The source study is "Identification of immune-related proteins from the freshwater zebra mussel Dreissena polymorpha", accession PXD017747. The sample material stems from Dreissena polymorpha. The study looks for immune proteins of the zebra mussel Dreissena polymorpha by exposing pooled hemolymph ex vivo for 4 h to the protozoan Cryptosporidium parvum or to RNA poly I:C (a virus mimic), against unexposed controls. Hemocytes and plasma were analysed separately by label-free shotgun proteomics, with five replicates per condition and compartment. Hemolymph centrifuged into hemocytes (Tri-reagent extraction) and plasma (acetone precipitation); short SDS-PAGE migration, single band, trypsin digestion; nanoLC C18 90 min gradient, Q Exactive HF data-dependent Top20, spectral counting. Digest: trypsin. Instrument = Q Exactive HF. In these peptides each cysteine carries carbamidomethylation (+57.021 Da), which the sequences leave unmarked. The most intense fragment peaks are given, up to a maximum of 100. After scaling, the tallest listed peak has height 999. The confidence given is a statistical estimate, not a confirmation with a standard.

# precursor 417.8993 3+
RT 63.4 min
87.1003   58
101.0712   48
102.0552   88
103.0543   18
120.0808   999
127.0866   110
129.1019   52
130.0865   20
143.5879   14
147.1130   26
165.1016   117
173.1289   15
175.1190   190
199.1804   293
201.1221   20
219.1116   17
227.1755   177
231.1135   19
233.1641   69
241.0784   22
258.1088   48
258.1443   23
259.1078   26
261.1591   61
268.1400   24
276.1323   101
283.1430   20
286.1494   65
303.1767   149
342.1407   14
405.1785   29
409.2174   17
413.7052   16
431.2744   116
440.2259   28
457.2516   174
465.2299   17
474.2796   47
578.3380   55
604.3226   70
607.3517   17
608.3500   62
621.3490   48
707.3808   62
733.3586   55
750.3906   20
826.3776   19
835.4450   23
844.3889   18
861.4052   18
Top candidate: ILFQEFK[+43.0058]QR
Certainty: probable, 90%
Calculated mass: 1250.6772 Da
Precursor mass error: -0.9 ppm
Bonds covered: 6 of 8
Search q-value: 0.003
Source protein: Myosin motor domain-containing protein (DPMN_026642, A0A9D4RDQ0)
Neutral mass: 1250.676 Da
Order not shown by the fragments: F3-Q4
Peak assignments:
101.0712  immonium Q
102.0552  immonium E
120.0808  immonium F
175.1190  y1
199.1804  a2
227.1755  b2
233.1641  int(LF-CO)
258.1088  int(QE)
261.1591  int(LF)
276.1323  int(FQ)
286.1494  y2-NH3
303.1767  y2
405.1785  int(FQE)
457.2516  y3-NH3
474.2796  y3
604.3226  y4-NH3
621.3490  y4
733.3586  y5-NH3
750.3906  y5